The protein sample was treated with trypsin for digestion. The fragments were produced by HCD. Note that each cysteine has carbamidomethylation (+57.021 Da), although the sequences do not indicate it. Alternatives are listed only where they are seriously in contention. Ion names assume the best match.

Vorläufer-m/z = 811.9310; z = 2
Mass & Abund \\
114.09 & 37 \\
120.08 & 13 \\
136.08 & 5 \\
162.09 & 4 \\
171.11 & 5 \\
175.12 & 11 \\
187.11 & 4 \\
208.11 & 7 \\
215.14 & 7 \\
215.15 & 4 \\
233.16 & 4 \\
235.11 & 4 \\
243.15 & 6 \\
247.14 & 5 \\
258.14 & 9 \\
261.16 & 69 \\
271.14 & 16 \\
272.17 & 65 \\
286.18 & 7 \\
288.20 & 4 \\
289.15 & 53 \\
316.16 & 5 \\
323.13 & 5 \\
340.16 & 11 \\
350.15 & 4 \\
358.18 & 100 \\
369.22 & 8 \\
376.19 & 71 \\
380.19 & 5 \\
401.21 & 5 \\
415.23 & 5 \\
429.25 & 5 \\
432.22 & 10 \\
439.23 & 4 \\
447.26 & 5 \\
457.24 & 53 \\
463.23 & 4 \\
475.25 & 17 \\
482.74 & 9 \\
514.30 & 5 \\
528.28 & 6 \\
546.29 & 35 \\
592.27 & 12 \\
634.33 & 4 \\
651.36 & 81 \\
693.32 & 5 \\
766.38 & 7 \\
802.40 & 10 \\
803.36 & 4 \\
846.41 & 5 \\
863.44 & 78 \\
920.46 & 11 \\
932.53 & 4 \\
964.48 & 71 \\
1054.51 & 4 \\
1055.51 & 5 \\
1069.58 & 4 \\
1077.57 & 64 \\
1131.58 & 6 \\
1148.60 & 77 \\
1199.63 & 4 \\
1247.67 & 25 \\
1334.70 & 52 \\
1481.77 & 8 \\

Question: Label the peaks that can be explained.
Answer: 358.18 b(3)-H2O+, 651.36 y(5)+, 863.44 y(7)+, 1148.60 y(10)+, 376.19 b(3)+, 964.48 y(8)+, 261.16 a(2)+, 272.17 y(2)+, 1077.57 y(9)+, 289.15 b(2)+, 457.24 b(4)-H2O+, 1334.70 y(12)+, 114.09 a(1)+, 546.29 b(5)+, 1247.67 y(11)+, 475.25 b(4)+, 271.14 b(2)-H2O+, 120.08 imm(F), 592.27 int PDHLE, 175.12 y(1)+, 432.22 y(7)++, 482.74 y(8)++, 258.14 int SVA, 1481.77 y(13)+, 215.14 int IT, 286.18 int AIT, 766.38 y(6)+, 1131.58 y(10)-NH3+, 528.28 b(5)-H2O+, 171.11 int VA, 447.26 a(4)+, 380.19 int HLE, 514.30 y(4)+, 401.21 y(3)+, 846.41 y(7)-NH3+, 235.11 int FS, 187.11 int SV, 634.33 y(5)-NH3+, 463.23 int PDHL, 350.15 int PDH

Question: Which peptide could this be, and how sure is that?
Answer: [Acetyl]-VFSVAITPDHLEPR [99%]

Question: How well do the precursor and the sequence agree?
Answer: The expected m/z is 811.9305, making the error +0.6 ppm.